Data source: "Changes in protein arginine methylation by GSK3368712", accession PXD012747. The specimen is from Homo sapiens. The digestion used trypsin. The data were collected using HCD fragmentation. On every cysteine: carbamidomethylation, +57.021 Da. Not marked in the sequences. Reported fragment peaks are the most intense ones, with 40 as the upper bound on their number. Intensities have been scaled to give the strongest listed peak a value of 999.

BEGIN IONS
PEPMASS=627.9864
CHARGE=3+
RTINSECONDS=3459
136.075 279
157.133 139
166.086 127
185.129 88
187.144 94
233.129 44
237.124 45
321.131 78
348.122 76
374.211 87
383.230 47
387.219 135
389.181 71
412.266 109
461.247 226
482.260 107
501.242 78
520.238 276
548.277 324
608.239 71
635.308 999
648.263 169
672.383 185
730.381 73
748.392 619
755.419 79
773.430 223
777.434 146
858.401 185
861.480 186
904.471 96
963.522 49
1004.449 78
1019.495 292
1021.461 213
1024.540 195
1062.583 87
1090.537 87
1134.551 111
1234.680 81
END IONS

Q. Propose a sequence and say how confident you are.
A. ALNSDM(+15.99)PLYILSSSQGR(+14.02)
Posterior probability: 99%

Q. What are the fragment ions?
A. y3 +QGR(+14.02) 374.21 | y4 +S 461.25 | y5 +S 548.28 | y6 +S 635.31 | y7 +L 748.39 | y8 +I 861.48 | y9 +Y 1024.54 | y11 +PL 1234.68 | b2 +AL 185.13 | b6 648.26 | b8 +PL 858.40 | b9 +Y 1021.46 | b10 +I 1134.55 | y7-H2O 730.38 | b9-NH3 1004.45 | a2 157.13 | Y immonium 136.08

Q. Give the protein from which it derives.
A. Nonsense-mediated mRNA decay factor SMG8 (SMG8, Q8ND04), residues 882 to 898.

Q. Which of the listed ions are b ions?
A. b2, b6, b8, b9 and b10.

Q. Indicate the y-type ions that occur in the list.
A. y3, y4, y5, y6, y7, y8, y9 and y11.

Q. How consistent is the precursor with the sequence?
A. Computed m/z 627.9840, giving +3.8 ppm error.